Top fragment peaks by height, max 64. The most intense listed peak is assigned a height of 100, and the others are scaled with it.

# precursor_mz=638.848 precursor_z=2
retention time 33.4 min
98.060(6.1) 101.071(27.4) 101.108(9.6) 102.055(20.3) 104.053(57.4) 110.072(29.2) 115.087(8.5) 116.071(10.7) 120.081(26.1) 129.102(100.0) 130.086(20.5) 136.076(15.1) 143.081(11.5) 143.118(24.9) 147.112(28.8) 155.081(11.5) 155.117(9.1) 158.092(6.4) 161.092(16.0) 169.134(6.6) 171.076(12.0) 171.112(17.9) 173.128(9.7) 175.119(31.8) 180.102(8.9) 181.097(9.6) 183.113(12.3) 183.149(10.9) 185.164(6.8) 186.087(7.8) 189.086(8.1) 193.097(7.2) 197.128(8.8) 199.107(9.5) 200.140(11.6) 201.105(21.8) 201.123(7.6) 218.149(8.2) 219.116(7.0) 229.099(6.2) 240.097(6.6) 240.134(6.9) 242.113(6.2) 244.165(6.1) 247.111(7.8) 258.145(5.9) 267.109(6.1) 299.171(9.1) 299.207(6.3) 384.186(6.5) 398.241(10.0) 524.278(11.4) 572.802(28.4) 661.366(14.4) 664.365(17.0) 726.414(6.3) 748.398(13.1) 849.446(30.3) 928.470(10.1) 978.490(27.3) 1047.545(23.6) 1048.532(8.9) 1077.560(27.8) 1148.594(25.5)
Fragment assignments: 175.12 is y1, 661.37 is y5, 748.40 is y6, 849.45 is y7, 978.49 is y8, 1077.56 is y9, 1148.59 is y10, 200.14 is b2, 299.21 is b3, 158.09 is y1-17, 183.11 is b2-17, 101.11 is a1, 102.06 is imm E, 120.08 is imm F
Candidate sequences:
1. KAVETSPFIER | 0.99
Mods: none; Bonds covered: 7 of 10; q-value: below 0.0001; Measured neutral mass: 1275.681 Da; Order taken from the database: P7-E10

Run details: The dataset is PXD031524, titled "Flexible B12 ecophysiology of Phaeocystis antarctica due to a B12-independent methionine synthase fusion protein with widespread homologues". Taxon: Phaeocystis antarctica. Proteins were digested with trypsin. The mass spectrometer was Q Exactive.